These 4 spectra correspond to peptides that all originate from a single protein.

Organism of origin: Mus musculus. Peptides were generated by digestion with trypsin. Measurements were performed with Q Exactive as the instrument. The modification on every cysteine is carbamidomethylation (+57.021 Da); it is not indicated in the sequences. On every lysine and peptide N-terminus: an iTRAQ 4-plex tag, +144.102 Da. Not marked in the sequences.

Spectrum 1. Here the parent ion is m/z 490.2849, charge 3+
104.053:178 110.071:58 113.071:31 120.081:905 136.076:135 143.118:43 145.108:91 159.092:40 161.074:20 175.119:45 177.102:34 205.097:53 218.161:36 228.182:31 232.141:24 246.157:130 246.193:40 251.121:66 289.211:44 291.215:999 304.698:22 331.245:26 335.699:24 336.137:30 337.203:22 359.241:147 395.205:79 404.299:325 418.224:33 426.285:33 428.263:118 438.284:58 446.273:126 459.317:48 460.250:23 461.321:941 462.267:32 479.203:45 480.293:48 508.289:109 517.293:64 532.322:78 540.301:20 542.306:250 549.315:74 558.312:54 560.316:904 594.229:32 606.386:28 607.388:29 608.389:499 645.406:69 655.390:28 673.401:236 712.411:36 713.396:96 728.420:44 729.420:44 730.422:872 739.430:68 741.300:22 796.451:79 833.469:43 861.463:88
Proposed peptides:
1. TISNLGMFGIK, probability 0.99
Identified fragments: 104.053 -> Imm-M | 120.081 -> Imm-F | 145.108 -> tag ion | 177.102 -> internal-FG-CO | 205.097 -> internal-FG | 218.161 -> a1 | 246.157 -> b1 | 291.215 -> y1 | 304.698 -> y4^2 | 331.245 -> a2 | 336.137 -> internal-GMF | 359.241 -> b2 | 404.299 -> y2 | 428.263 -> b3-H2O | 446.273 -> b3 | 461.321 -> y3 | 532.322 -> a4 | 542.306 -> b4-H2O | 560.316 -> b4 | 608.389 -> y4 | 645.406 -> a5 | 655.390 -> b5-H2O | 673.401 -> b5 | 712.411 -> b6-H2O | 713.396 -> b6-NH3 | 730.422 -> b6 | 739.430 -> y5 | 796.451 -> y6 | 833.469 -> a7 | 861.463 -> b7

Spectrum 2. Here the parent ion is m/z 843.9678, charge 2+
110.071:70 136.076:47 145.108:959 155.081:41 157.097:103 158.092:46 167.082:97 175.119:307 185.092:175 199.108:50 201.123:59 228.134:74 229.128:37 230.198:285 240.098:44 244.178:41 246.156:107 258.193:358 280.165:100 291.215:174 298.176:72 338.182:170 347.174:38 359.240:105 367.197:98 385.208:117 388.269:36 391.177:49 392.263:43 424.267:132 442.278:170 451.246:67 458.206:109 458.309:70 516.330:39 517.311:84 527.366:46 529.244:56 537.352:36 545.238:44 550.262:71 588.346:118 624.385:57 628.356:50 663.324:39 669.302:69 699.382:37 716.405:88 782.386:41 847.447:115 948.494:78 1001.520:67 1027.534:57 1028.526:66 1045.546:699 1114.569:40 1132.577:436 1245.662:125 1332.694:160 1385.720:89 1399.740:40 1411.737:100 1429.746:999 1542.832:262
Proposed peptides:
1. LPSLSPTMQAGTIAR, probability 0.99
Identified fragments: 145.108 -> tag ion | 157.097 -> internal-PS-CO | 158.092 -> y1-NH3 | 167.082 -> internal-PS-H2O | 175.119 -> y1 | 185.092 -> internal-PS | 199.108 -> internal-PT | 201.123 -> internal-SL | 229.128 -> y2-NH3 | 230.198 -> a1 | 246.156 -> y2 | 258.193 -> b1 | 280.165 -> internal-PSL-H2O | 298.176 -> internal-PSL | 359.240 -> y3 | 385.208 -> internal-PSLS | 424.267 -> b3-H2O | 442.278 -> b3 | 458.206 -> internal-PTMQ | 517.311 -> y5 | 529.244 -> internal-PTMQA | 537.352 -> b4-H2O | 588.346 -> y6 | 624.385 -> b5-H2O | 699.382 -> y7-NH3 | 716.405 -> y7 | 847.447 -> y8 | 948.494 -> y9 | 1027.534 -> y10-H2O | 1028.526 -> y10-NH3 | 1045.546 -> y10 | 1114.569 -> y11-H2O | 1132.577 -> y11 | 1245.662 -> y12 | 1332.694 -> y13 | 1411.737 -> y14-H2O | 1429.746 -> y14

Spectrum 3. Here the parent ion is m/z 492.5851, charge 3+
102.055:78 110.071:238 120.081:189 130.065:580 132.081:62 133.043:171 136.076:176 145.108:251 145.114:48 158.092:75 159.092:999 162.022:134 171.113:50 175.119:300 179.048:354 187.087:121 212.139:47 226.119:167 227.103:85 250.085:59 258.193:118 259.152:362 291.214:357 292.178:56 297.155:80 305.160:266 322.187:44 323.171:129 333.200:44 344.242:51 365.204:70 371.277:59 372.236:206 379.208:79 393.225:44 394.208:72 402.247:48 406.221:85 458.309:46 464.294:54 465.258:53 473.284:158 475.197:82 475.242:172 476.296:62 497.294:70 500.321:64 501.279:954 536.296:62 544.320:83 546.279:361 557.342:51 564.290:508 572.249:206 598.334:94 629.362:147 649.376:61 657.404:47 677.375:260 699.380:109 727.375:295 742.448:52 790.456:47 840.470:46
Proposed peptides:
1. NFSAIINPPQAC, probability 0.99
Identified fragments: 120.081 -> Imm-F | 133.043 -> Imm-C(cam) | 145.108 -> tag ion | 179.048 -> y1 | 250.085 -> y2 | 259.152 -> b1 | 297.155 -> internal-PQA | 323.171 -> internal-PPQ | 394.208 -> internal-PPQA | 406.221 -> b2 | 465.258 -> a3 | 475.197 -> y4 | 475.242 -> b3-H2O | 536.296 -> a4 | 546.279 -> b4-H2O | 564.290 -> b4 | 572.249 -> y5 | 649.376 -> a5 | 677.375 -> b5 | 790.456 -> b6

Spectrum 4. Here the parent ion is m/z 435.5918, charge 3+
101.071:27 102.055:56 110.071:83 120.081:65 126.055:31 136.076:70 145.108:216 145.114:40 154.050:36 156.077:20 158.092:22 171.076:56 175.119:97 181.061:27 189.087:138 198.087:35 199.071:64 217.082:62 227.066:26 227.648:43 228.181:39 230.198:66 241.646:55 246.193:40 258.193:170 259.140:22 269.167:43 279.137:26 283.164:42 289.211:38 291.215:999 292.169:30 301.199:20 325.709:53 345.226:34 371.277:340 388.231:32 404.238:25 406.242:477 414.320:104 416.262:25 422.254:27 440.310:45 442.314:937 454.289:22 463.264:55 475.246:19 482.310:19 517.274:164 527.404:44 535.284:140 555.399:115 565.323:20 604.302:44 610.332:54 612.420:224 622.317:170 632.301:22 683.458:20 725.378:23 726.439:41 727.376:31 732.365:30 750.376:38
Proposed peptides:
1. ILAIGASEDK, probability 0.99
Identified fragments: 102.055 -> Imm-E | 145.108 -> tag ion | 189.087 -> internal-SE-CO | 199.071 -> internal-SE-H2O | 217.082 -> internal-SE | 230.198 -> a1 | 258.193 -> b1 | 259.140 -> y3-H2O^2 | 291.215 -> y1 | 371.277 -> b2 | 388.231 -> y2-H2O | 406.242 -> y2 | 414.320 -> a3 | 442.314 -> b3 | 517.274 -> y3-H2O | 527.404 -> a4 | 535.284 -> y3 | 555.399 -> b4 | 604.302 -> y4-H2O | 612.420 -> b5 | 622.317 -> y4 | 683.458 -> b6 | 732.365 -> y6-H2O | 750.376 -> y6

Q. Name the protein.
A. Dihydrolipoyllysine-residue acetyltransferase component of pyruvate dehydrogenase complex, mitochondrial (Dlat, Q8BMF4).

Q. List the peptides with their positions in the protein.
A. LPSLSPTMQAGTIAR (95-109), TISNLGMFGIK (559-569), NFSAIINPPQAC (570-581), ILAIGASEDK (582-591).

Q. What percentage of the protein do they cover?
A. They account for 48 of the protein's 642 residues (7%).